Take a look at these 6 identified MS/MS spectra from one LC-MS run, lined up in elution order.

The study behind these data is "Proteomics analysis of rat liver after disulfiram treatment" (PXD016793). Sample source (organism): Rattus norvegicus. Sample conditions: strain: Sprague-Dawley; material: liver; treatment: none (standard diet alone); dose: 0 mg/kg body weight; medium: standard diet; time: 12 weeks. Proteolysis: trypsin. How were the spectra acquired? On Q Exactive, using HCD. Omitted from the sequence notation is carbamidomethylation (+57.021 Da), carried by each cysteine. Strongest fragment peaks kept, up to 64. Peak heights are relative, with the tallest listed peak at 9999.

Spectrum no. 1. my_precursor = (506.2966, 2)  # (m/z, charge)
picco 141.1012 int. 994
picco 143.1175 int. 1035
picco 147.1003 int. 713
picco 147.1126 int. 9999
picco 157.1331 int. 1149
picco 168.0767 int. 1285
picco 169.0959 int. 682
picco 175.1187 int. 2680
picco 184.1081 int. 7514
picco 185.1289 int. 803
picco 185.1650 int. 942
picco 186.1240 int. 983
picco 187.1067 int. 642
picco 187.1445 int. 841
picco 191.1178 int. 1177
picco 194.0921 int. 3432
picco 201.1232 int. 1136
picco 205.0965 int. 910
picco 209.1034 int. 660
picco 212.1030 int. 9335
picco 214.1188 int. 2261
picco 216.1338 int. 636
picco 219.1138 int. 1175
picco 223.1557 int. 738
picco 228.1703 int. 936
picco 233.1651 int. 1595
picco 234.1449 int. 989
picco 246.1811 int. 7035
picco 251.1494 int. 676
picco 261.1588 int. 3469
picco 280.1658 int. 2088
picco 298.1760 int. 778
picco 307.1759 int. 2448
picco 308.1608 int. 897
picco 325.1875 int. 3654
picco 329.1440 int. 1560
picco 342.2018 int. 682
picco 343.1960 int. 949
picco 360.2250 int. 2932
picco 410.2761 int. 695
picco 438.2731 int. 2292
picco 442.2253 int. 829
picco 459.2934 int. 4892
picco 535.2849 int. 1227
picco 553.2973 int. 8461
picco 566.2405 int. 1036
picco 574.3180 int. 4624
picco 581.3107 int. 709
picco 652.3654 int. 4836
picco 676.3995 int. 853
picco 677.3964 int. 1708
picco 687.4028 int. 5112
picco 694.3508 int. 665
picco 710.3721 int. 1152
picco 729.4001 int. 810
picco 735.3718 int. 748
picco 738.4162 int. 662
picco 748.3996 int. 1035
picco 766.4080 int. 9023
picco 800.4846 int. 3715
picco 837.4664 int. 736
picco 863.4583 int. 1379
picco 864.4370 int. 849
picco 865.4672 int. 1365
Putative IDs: {"QT(-18.01)ILDVNVK": 0.90}
Elemental formula: C45H78N12O14
Theoretical neutral mass: 1010.5760 Da
Protein match: NADPH-dependent 3-keto-steroid reductase Hsd3b5 (Hsd3b5, P27364)
Position in protein: 95-103
Ion assignments:
m/z 147.1126: y_1
m/z 184.1081: a_2
m/z 186.1240: int VN-28
m/z 194.0921: b_2-18
m/z 212.1030: b_2
m/z 214.1188: int VN
m/z 228.1703: y_2-18
m/z 246.1811: y_2
m/z 307.1759: b_3-18
m/z 308.1608: b_3-17
m/z 325.1875: b_3
m/z 329.1440: int DVN
m/z 342.2018: int ILD
m/z 343.1960: y_3-17
m/z 360.2250: y_3
m/z 410.2761: a_4
m/z 438.2731: b_4
m/z 459.2934: y_4
m/z 535.2849: b_5-18
m/z 553.2973: b_5
m/z 574.3180: y_5
m/z 652.3654: b_6
m/z 687.4028: y_6
m/z 738.4162: a_7
m/z 748.3996: b_7-18
m/z 766.4080: b_7
m/z 800.4846: y_7

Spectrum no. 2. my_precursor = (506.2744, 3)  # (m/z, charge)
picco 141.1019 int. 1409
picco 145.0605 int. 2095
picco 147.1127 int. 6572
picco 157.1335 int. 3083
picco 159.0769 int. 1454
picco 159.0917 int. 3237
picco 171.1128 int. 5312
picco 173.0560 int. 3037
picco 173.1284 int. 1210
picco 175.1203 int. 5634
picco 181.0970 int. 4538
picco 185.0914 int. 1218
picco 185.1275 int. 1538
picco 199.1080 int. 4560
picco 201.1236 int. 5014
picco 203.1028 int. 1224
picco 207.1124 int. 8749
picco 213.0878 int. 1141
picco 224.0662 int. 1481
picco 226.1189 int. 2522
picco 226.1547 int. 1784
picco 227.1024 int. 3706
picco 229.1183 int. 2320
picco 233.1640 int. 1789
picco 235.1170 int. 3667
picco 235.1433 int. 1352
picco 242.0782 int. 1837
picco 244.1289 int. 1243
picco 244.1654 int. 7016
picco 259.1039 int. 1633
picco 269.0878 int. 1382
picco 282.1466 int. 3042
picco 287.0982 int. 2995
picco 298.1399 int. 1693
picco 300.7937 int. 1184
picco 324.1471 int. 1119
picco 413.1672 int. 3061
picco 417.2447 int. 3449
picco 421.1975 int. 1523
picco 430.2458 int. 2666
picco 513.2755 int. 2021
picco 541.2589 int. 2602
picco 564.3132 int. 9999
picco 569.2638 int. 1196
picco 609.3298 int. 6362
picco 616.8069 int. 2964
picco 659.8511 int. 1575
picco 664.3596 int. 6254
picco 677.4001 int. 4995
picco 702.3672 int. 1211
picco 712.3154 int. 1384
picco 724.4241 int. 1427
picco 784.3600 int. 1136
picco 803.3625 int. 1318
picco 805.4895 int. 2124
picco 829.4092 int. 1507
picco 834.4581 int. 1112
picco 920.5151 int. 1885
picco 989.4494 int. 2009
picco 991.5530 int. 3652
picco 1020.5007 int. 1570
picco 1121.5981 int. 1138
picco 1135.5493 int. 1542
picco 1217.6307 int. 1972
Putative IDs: {"PTTPEADKIFLER": 0.99}
Elemental formula: C68H109N17O22
Theoretical neutral mass: 1515.7933 Da
Protein match: Glutamate dehydrogenase 1, mitochondrial (Glud1, P10860)
Position in protein: 408-420
Ion assignments:
m/z 171.1128: a_2
m/z 175.1203: y_1
m/z 181.0970: b_2-18
m/z 199.1080: b_2
m/z 282.1466: b_3-18
m/z 298.1399: int PEA
m/z 413.1672: int PEAD
m/z 417.2447: y_3
m/z 541.2589: int PEADK
m/z 564.3132: y_4
m/z 609.3298: y_10(2+)
m/z 659.8511: y_11(2+)
m/z 677.4001: y_5
m/z 712.3154: b_7
m/z 805.4895: y_6
m/z 920.5151: y_7
m/z 991.5530: y_8
m/z 1217.6307: y_10

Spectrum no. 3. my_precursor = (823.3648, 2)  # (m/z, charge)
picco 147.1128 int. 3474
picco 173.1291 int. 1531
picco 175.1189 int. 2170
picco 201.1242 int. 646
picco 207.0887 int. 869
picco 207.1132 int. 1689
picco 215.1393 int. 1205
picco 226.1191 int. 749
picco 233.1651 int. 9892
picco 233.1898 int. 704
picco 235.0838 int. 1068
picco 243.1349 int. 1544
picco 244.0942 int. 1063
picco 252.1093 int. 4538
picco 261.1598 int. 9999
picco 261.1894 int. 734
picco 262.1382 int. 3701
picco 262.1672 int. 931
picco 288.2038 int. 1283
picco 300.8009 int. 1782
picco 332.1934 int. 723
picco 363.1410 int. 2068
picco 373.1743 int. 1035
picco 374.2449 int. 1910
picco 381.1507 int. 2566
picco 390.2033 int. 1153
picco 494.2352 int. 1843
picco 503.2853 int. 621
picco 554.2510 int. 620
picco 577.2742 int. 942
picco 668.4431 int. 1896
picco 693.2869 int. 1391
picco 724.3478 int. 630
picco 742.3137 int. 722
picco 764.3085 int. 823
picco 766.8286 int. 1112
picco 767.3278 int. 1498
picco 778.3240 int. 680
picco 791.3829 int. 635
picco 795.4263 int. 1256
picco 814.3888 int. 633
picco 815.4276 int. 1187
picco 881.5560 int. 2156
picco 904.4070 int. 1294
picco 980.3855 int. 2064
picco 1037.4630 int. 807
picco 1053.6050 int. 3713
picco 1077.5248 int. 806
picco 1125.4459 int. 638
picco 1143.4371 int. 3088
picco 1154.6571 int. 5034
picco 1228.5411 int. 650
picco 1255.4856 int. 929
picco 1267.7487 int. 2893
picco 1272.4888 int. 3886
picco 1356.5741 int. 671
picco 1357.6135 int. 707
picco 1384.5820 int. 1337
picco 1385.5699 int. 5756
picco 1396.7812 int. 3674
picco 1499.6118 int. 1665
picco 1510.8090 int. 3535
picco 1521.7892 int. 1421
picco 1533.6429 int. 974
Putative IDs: {"LFLEYTDTSYEDK and a sodium ion in place of a proton (+21.982 Da), position not fixed by the fragments": 0.90}
Ion assignments:
m/z 147.1128: y_1
m/z 215.1393: int LE-28
m/z 233.1651: a_2
m/z 243.1349: int LE
m/z 261.1598: b_2
m/z 262.1382: y_2
m/z 373.1743: y_3-18
m/z 374.2449: b_3
m/z 390.2033: int FLE
m/z 503.2853: b_4
m/z 554.2510: y_4
m/z 693.2869: y_11(2+)
m/z 742.3137: y_6
m/z 766.8286: y_12(2+)
m/z 767.3278: y_12(2+) M+1
m/z 904.4070: b_7
m/z 980.3855: y_8
m/z 1125.4459: y_9-18
m/z 1143.4371: y_9
m/z 1255.4856: y_10-17
m/z 1272.4888: y_10
m/z 1384.5820: b_11
m/z 1385.5699: y_11
m/z 1499.6118: b_12

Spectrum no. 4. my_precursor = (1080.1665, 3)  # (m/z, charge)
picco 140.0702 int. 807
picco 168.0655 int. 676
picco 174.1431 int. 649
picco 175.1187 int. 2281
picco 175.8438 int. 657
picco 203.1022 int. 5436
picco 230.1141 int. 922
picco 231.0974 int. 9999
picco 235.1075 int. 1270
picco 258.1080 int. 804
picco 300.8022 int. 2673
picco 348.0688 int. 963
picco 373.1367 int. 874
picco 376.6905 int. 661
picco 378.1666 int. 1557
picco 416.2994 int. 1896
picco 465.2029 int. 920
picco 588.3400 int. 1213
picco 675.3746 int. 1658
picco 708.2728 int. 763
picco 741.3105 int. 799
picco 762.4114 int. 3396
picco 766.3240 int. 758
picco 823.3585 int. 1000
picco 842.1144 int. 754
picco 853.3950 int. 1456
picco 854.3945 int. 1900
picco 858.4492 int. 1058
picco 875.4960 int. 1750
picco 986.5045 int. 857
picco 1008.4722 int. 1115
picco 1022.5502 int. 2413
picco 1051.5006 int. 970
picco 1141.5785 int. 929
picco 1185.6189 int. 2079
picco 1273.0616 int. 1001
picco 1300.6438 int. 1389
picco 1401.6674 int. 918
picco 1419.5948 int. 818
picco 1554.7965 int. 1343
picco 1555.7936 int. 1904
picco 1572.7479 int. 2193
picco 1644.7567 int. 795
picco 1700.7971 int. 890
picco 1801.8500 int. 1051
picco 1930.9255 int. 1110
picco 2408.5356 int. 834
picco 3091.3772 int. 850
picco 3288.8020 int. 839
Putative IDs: {"TEFSTQEDEQLQTQGNTDYFLSSGDKIR picked at isotope +1": 0.95}
Elemental formula: C137H209N37O54
Theoretical neutral mass: 3236.4746 Da
Protein match: Phytanoyl-CoA dioxygenase domain-containing protein 1 (Phyhd1, Q5BJP9)
Position in protein: 51-78
Ion assignments:
m/z 175.1187: y_1
m/z 203.1022: a_2
m/z 230.1141: int TQ
m/z 231.0974: b_2
m/z 235.1075: int FS
m/z 258.1080: int QE
m/z 373.1367: int QED
m/z 378.1666: b_3
m/z 416.2994: y_3
m/z 465.2029: b_4
m/z 588.3400: y_5
m/z 675.3746: y_6
m/z 762.4114: y_7
m/z 823.3585: b_7
m/z 875.4960: y_8
m/z 1022.5502: y_9
m/z 1141.5785: y_20-18(2+)
m/z 1185.6189: y_10
m/z 1300.6438: y_11
m/z 1419.5948: b_12-17
m/z 1572.7479: y_14
m/z 1700.7971: y_15
m/z 1801.8500: y_16

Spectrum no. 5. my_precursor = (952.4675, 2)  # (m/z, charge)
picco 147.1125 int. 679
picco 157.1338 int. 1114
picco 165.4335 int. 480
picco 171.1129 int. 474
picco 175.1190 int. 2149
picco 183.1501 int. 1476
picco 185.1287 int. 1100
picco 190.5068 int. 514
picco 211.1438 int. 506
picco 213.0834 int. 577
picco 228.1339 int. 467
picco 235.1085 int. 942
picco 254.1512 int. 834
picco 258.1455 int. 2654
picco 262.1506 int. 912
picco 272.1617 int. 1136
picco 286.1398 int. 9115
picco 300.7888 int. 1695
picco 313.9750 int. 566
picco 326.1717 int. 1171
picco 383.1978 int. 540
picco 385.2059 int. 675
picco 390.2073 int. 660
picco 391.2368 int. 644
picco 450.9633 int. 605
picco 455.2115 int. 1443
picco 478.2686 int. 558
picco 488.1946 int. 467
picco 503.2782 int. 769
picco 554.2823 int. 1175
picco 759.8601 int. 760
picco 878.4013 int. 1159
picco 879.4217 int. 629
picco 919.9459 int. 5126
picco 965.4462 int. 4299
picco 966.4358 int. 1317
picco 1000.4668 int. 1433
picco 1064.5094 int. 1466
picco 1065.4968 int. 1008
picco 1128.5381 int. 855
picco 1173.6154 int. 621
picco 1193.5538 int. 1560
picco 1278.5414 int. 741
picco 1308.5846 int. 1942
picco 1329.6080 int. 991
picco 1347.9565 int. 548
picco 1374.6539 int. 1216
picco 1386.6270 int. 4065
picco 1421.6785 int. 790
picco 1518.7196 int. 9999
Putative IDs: {"DGLVPLDEVSGCGTLQSR picked at isotope +1": 0.99}
Elemental formula: C78H131N23O30S
Theoretical neutral mass: 1901.9153 Da
Protein match: sphingosine kinase (Sphk2, A6JB73)
Position in protein: 54-71
Ion assignments:
m/z 171.1129: int GL
m/z 175.1190: y_1
m/z 183.1501: int PL-28
m/z 211.1438: int PL
m/z 254.1512: int GTL-18
m/z 258.1455: a_3
m/z 262.1506: y_2
m/z 272.1617: int GTL
m/z 286.1398: b_3
m/z 326.1717: int PLD
m/z 385.2059: b_4
m/z 390.2073: y_3
m/z 455.2115: int PLDE
m/z 554.2823: int PLDEV
m/z 759.8601: y_14(2+)
m/z 965.4462: y_9
m/z 1064.5094: y_10
m/z 1193.5538: y_11
m/z 1308.5846: y_12
m/z 1421.6785: y_13
m/z 1518.7196: y_14

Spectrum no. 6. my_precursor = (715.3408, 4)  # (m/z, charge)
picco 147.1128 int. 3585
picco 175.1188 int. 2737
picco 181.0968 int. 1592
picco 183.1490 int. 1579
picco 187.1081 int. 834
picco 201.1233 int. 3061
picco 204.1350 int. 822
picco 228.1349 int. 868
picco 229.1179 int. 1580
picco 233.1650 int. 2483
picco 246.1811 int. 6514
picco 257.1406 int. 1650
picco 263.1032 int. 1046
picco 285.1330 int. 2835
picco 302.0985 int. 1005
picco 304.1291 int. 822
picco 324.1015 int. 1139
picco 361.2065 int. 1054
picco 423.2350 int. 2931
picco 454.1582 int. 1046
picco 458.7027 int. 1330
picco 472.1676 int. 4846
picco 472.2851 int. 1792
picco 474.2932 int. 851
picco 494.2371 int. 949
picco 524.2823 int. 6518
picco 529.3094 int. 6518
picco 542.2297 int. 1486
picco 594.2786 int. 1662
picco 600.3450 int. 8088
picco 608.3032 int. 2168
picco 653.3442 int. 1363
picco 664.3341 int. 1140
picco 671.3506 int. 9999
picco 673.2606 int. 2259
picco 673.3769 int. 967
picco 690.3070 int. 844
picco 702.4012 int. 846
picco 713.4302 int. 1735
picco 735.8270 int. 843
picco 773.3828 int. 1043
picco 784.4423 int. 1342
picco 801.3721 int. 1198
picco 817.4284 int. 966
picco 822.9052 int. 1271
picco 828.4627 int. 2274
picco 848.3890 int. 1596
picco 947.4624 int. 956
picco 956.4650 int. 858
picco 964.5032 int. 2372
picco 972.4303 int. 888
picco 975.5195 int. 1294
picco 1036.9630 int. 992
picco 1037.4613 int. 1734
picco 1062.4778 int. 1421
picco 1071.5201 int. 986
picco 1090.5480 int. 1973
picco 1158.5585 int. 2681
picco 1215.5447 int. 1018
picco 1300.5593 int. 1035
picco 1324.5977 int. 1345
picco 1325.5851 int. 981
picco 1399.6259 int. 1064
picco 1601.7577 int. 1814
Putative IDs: {"YCAGWADKIHGQTIPSDGDIFTFTR picked at isotope +2": 0.90}
Elemental formula: C128H186N34O39S
Theoretical neutral mass: 2855.3337 Da
Protein match: Aldehyde dehydrogenase 1A1 (Aldh1a1, P51647)
Position in protein: 132-156
Ion assignments:
m/z 175.1188: y_1
m/z 324.1015: b_2
m/z 423.2350: y_3
m/z 472.1676: int PSDGD
m/z 524.2823: y_4
m/z 653.3442: y_5-18
m/z 671.3506: y_5
m/z 735.8270: b_13-18(2+)
m/z 784.4423: y_6
m/z 801.3721: b_14(2+)
m/z 1036.9630: b_19(2+)
m/z 1037.4613: b_19(2+) M+1
m/z 1071.5201: y_9
m/z 1158.5585: y_10
m/z 1601.7577: b_14